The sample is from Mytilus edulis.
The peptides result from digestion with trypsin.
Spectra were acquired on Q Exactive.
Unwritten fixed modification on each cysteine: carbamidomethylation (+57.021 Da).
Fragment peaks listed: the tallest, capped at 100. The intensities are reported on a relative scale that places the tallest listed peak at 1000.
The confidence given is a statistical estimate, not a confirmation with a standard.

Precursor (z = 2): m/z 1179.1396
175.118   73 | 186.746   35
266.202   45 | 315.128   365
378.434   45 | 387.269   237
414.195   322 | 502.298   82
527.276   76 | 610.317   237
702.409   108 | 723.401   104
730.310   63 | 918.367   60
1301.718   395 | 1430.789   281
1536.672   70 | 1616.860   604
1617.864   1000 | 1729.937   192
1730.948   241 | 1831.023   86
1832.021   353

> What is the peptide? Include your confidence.
DAQVLTIWEGTTNILSLDVLR, 99%

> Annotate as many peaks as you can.
m/z 175.12: y1+
m/z 387.27: y3+
m/z 502.30: y4+
m/z 702.41: y6+
m/z 1301.72: y12+
m/z 1430.79: y13+
m/z 1616.86: y14+
m/z 1729.94: y15+
m/z 315.13: b3+
m/z 414.20: b4+
m/z 527.28: b5+
m/z 610.32: b6-H2O+
m/z 723.40: b7-H2O+
m/z 1617.86: y14+ iso1
m/z 1730.95: y15+ iso1